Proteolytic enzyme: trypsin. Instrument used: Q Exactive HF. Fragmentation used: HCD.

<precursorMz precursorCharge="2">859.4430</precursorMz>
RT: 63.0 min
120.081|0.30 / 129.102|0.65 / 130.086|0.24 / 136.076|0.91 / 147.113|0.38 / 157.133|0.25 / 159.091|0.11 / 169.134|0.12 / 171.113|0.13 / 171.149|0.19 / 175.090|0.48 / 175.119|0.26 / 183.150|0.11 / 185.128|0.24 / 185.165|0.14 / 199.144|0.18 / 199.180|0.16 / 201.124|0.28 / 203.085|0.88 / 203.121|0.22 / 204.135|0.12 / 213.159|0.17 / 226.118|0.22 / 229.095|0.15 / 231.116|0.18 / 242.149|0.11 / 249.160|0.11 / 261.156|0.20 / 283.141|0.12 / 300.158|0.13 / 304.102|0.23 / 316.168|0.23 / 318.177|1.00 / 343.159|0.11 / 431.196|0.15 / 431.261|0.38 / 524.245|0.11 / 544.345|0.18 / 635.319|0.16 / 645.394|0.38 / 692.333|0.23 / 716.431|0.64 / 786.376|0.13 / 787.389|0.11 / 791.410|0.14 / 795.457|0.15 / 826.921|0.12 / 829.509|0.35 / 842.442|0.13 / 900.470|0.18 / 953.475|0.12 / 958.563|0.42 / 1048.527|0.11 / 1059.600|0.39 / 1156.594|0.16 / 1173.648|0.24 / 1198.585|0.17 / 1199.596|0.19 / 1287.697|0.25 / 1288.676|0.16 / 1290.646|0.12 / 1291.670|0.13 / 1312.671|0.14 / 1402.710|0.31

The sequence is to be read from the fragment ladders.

The precursor has m/z 859.4430 and charge 2+, which gives a neutral mass of 1716.871 Da.

y series read C-terminus first; origin at water plus a proton (19.018):
y1 147.113: +128.095 = K
y2 261.156: +114.043 = N
y3 318.177: +57.021 = G
y4 431.261: +113.084 = L/I
y5 544.345: +113.084 = L/I
y6 645.394: +101.049 = T
y7 716.431: +71.037 = A
y8 829.509: +113.078 = L/I
y9 958.563: +129.054 = E
y10 1059.600: +101.037 = T
y11 1173.648: +114.048 = N
y12 1287.697: +114.049 = N
y13 1402.710: +115.013 = D
Gap from the last y ion to MH+: 315.17 = an unread stretch

b-ion series, N-terminus onward, starting at 1.007 (a proton):
b2 203.085: +202.078 = perhaps A + M, or C + V, or D + S, or T + T (order unknown)
b3 316.168: +113.083 = L/I
b4 431.196: +115.028 = D

That gives [202.078 Da]LDNNTELATLLGNK; these steps do not settle the rest. L is written for L/I.

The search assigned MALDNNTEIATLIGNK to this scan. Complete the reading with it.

MA weighs 202.078, for the gap of 202.078.
Calculated mass 1716.872 Da; observed 1716.871 Da.

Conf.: high, 99%
Identified fragments: {"y1-18": 129.102, "y1-17": 130.086, "y1": 147.113, "AL-28 internal": 157.133, "IG internal": 171.113, "a2": 175.090, "AL internal": 185.128, "b2": 203.085, "NN internal": 229.095, "y2": 261.156, "b3": 316.168, "y3": 318.177, "LDN internal": 343.159, "b4": 431.196, "y4": 431.261, "y5": 544.345, "y6": 645.394, "y7": 716.431, "y8": 829.509, "y9": 958.563, "y10": 1059.600, "y11": 1173.648, "y12": 1287.697, "y13": 1402.710}